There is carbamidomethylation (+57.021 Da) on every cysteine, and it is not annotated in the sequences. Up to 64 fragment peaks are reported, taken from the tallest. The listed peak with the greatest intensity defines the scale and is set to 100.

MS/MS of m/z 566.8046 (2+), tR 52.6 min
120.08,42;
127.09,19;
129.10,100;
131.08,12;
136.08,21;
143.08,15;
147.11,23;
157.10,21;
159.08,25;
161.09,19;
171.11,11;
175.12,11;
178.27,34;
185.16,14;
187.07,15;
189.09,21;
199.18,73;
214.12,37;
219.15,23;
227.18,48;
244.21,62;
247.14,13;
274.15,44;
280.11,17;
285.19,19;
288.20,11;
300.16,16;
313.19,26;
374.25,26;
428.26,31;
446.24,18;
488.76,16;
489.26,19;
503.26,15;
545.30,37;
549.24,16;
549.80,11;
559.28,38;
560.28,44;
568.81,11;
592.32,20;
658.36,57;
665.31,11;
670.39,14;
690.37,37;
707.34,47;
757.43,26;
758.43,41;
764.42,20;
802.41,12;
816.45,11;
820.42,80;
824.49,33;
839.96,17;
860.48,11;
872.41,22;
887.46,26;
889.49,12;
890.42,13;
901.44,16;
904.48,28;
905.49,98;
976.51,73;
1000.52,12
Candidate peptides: {"(+43.01)-IGVLDEGKMK": 0.80, "something else": 0.20}
Precursor neutral mass: 1131.595 Da
Fragment assignments: a1 = 129.10 | y1 = 147.11 | b1 = 157.10 | b2 = 214.12 | a3 = 285.19 | b3 = 313.19 | y4-NH3 = 446.24 | y9++ = 488.76 | y9++ isotope = 489.26 | y5 = 592.32 | y6 = 707.34 | y7-H2O = 802.41 | y7 = 820.42 | y9 = 976.51

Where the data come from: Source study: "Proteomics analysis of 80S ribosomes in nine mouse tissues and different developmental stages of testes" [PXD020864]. Sample species: Mus musculus. Sample details: material: kidney; time: adult; extract: 80S ribosome (monosome) proteins. Peptides were produced with trypsin as the protease. The instrument was Orbitrap Fusion Lumos, and the fragmentation method was HCD.